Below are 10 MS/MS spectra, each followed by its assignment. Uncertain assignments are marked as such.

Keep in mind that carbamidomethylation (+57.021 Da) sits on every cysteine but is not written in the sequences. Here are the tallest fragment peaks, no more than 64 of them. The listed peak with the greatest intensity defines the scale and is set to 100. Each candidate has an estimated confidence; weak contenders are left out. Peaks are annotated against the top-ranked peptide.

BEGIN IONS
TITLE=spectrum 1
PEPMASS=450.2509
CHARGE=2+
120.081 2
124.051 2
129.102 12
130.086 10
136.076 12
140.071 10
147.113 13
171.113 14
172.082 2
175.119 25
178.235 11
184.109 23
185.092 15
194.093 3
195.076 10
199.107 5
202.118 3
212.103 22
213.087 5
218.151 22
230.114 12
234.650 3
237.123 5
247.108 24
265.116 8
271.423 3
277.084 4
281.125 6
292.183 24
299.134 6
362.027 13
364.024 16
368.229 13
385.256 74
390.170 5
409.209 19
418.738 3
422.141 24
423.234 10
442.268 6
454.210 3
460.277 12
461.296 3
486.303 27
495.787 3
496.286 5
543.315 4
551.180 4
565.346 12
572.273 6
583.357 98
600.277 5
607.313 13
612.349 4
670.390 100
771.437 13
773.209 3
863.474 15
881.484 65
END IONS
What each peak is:
175.119	y1 +R
385.256	y3 +PL
486.303	y4 +T
583.357	y5 +P
292.183	y5²⁺
670.390	y6 +S
771.437	y7 +T
230.114	b2 +QT
368.229	y3-NH3
234.650	y4-H2O²⁺
565.346	y5-H2O
212.103	b2-H2O
213.087	b2-NH3
299.134	b3-H2O
202.118	a2
171.113	int PT-CO
185.092	int SP
199.107	int PT
Peptide matches: {"QTSPTPLR": 0.95}
Error: +0.0 ppm
Backbone bonds with an ion: 6 of 7
Organism: Trichoplusia ni

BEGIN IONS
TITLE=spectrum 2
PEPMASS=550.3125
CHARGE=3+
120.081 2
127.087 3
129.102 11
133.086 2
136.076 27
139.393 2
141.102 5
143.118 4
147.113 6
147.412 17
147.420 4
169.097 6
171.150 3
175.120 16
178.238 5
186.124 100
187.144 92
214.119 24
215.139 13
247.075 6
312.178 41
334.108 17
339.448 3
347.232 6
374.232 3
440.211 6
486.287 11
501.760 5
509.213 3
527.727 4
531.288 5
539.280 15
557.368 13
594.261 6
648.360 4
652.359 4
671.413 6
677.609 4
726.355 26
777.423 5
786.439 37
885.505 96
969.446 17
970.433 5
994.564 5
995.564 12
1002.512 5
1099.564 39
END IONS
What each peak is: none
Peptide matches: no confident match

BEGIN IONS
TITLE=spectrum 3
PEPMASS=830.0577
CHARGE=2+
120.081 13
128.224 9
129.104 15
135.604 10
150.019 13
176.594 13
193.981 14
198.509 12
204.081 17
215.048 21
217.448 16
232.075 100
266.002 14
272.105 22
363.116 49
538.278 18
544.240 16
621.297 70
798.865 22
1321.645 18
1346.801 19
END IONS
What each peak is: none
Peptide matches: unidentified

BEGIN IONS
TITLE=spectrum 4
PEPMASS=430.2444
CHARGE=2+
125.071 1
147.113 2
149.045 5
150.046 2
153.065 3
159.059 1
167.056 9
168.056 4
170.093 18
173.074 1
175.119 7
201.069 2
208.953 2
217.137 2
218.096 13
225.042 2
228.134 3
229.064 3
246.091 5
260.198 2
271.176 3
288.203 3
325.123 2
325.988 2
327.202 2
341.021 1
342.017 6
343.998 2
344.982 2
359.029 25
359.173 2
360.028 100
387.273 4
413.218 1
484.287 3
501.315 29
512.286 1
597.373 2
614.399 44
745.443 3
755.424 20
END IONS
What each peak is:
175.119	y1 +R
288.203	y2 +L
387.273	y3 +V
501.315	y4 +N
614.399	y5 +I
745.443	y6 +M
246.091	b2 +NM
359.173	b3 +I
271.176	y2-NH3
484.287	y4-NH3
597.373	y5-NH3
229.064	b2-NH3
218.096	a2
327.202	int INV
Peptide matches: {"NMINVLR": 0.98}
Error: -0.4 ppm
Backbone bonds with an ion: 6 of 6
Organism: Trichoplusia ni

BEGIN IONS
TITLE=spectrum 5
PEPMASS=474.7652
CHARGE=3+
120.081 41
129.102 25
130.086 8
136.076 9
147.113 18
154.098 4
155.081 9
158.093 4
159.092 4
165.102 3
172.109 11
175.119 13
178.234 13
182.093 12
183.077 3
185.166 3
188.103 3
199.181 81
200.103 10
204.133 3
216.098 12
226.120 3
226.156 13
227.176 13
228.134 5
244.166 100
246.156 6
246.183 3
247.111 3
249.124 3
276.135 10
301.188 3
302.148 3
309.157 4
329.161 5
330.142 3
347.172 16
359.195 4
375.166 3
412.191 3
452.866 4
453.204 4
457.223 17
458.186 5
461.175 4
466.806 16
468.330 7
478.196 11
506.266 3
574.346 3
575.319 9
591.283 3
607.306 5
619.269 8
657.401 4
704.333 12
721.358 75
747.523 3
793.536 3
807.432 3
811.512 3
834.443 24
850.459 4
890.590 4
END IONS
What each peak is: none
Peptide matches: not identified

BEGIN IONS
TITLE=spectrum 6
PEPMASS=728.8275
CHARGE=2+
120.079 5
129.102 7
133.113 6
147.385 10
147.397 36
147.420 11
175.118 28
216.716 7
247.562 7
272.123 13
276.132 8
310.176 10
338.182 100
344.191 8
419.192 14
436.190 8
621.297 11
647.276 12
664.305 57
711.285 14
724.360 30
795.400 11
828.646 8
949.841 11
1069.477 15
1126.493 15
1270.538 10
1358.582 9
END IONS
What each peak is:
175.118	y1 +R
724.360	y6
795.400	y7 +A
1069.477	y10 +GGC
1126.493	y11 +G
1270.538	y13 +GS
Peptide matches: {"VSGSGGGCASAEYVR": 0.90}
Error: -0.5 ppm
Backbone bonds with an ion: 6 of 14
Organism: Trichoplusia ni

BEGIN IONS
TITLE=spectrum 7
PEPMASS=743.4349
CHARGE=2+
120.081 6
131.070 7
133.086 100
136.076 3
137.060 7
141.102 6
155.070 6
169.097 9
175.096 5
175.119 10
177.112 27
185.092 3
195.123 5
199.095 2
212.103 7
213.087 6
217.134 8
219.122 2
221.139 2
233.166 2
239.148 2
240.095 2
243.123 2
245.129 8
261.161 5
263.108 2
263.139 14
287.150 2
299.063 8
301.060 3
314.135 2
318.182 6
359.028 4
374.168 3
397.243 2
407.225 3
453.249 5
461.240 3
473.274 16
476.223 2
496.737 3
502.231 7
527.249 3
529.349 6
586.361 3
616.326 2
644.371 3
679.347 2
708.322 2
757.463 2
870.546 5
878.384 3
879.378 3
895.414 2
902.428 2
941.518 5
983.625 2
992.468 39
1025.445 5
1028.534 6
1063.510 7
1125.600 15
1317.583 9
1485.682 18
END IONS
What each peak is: none
Peptide matches: no reliable match

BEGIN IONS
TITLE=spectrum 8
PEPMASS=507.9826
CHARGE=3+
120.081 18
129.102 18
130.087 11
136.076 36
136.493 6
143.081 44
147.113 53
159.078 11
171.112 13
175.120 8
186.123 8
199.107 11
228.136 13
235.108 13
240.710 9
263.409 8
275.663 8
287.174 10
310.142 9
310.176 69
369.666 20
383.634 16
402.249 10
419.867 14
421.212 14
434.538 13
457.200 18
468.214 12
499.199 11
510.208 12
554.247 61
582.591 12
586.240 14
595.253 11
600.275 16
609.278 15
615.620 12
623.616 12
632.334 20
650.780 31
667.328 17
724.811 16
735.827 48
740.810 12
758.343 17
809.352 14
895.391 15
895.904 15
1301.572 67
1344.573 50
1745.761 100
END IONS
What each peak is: none
Peptide matches: no peptide assigned

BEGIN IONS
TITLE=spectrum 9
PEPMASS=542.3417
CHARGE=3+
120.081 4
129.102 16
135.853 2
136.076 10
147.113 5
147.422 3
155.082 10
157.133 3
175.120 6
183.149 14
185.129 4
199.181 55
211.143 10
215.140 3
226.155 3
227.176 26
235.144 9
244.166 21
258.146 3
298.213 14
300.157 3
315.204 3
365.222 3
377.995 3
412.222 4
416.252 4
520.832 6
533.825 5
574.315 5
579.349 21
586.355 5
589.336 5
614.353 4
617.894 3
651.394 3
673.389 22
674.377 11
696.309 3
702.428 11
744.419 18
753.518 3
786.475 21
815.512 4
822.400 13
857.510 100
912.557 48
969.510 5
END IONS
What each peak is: none
Peptide matches: unknown

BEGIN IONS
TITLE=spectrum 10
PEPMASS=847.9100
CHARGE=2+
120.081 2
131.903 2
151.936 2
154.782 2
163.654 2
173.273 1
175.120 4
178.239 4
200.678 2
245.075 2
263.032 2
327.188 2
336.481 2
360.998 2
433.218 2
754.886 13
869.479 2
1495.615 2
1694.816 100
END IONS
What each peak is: none
Peptide matches: unidentified

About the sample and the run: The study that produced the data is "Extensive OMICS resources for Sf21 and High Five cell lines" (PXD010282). The study's record names Spodoptera frugiperda and Trichoplusia ni. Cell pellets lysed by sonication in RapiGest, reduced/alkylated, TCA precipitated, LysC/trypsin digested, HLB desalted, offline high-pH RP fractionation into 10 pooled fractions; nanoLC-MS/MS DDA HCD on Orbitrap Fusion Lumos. Proteins were digested with trypsin. Multiply charged fragments may be listed at their singly charged m/z, since the data were charge-deconvoluted.